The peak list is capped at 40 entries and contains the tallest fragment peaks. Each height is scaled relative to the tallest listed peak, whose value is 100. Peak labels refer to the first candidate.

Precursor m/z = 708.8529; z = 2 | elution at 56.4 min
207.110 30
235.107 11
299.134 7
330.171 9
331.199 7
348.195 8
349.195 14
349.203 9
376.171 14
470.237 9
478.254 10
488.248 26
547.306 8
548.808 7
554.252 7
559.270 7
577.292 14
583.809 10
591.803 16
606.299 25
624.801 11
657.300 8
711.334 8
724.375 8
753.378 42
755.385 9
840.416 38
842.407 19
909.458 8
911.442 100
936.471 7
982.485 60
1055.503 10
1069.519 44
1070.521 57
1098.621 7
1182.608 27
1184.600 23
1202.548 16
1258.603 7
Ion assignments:
207.110 → a2+
235.107 → b2+
331.199 → y3-H2O+
348.195 → b3+
349.203 → y3+
478.254 → y4+
488.248 → b5-H2O+
577.292 → b6+
591.803 → y11++
606.299 → y5+
753.378 → y6+
840.416 → y7+
911.442 → y8+
982.485 → y9+
1069.519 → y10+
1070.521 → y10+ 13C
1182.608 → y11+
Best candidate: SFISAASFQETTK - high, 99%
PTMs: none | Molecular formula: C63H97N15O22 | Monoisotopic mass: 1415.6933 Da | Cleavages seen: 9 of 12 | Organism: Flavobacterium johnsoniae | Observed mass: 1415.691 Da

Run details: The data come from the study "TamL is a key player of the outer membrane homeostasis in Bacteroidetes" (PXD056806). The sample originates from Flavobacterium johnsoniae. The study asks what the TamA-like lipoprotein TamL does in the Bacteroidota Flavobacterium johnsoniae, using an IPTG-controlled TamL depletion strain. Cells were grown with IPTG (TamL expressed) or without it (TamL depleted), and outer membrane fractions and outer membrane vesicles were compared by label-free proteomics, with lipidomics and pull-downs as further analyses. Sample details: medium: CYE medium. Peptides were generated by digestion with trypsin. Acquisition instrument: timsTOF Pro.